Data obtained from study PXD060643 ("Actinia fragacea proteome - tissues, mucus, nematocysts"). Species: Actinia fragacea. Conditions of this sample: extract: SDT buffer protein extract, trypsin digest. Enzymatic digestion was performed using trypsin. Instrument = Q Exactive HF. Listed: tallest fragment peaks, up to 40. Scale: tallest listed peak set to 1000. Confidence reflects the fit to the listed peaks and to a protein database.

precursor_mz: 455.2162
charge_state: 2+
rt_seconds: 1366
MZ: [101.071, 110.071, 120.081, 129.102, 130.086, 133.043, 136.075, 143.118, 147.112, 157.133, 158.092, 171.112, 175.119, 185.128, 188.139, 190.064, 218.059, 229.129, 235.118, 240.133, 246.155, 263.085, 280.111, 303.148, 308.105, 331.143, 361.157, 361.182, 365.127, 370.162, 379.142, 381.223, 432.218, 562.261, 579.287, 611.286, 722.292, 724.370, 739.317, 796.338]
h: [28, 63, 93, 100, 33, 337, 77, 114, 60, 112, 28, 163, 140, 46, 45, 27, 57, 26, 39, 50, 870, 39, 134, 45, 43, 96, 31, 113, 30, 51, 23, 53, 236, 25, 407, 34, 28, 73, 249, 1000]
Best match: IGC(cam)FADAR
Est. probability: 99%
Chemical formula: C38H60N12O12S; Theoretical neutral mass: 908.4174 Da; Precursor mass error: +0.5 ppm; Matched intensity: 84%; Bond coverage: 7 of 7; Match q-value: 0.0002; Protein match: Uncharacterized protein LOC116302554 (LOC116302554, A0A6P8IME2); Residues: 28-35; Measured neutral mass: 908.418 Da; Order not fixed by the main ion series: none
Assignments: imm F at 120.081, imm C(cam) at 133.043, a2 at 143.118, y1-NH3 at 158.092, b2 at 171.112, y1 at 175.119, internal-GC(cam)-CO at 190.064, internal-GC(cam) at 218.059, y2-NH3 at 229.129, y2 at 246.155, internal-C(cam)F-CO at 280.111, a3 at 303.148, internal-C(cam)F at 308.105, b3 at 331.143, y6-H2O^2 at 361.157, y3 at 361.182, internal-GC(cam)F at 365.127, y6^2 at 370.162, internal-C(cam)FA at 379.142, y4 at 432.218, y5-NH3 at 562.261, y5 at 579.287, y6-NH3 at 722.292, y6 at 739.317, y7 at 796.338